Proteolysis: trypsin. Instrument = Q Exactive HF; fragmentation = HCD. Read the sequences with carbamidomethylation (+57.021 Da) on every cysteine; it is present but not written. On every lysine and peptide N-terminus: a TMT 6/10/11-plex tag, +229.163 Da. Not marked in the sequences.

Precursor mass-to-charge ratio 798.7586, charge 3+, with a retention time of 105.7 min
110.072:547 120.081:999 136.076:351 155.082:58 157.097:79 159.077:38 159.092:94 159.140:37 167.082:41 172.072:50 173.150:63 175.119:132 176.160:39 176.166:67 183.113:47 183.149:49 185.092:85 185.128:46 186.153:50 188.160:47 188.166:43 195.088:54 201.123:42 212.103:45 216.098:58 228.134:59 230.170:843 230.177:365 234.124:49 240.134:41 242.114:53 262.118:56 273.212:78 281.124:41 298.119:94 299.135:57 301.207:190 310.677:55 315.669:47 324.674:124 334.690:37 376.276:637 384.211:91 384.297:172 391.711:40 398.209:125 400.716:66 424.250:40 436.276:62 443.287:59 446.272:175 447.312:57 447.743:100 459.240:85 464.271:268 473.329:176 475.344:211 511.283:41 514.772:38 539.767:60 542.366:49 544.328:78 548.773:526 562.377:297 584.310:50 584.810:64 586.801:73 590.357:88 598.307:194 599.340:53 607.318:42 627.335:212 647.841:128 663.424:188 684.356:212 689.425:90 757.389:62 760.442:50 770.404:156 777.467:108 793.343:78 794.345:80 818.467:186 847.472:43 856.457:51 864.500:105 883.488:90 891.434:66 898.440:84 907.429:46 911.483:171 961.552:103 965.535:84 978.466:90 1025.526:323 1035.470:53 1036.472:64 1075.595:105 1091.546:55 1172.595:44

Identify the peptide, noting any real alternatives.
AYYGNINFFGGPSNTSVK
How sure: 99%
Alternative assignments: none found

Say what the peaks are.
120.081	imm. F
136.076	imm. Y
212.103	int GGP
230.170	intact tag
242.114	int GPS
262.118	int FGG
273.212	a(1)+
281.124	int PSN-H2O
299.135	int PSN
301.207	b(1)+
376.276	y(1)+
436.276	a(2)+
464.271	b(2)+
475.344	y(2)+
562.377	y(3)+
599.340	a(3)+
627.335	b(3)+
663.424	y(4)+
684.356	b(4)+
760.442	y(5)-NH3+
777.467	y(5)+
847.472	y(6)-NH3+
864.500	y(6)+
883.488	a(6)+
911.483	b(6)+
961.552	y(7)+
1025.526	b(7)+
1075.595	y(9)+
1172.595	b(8)+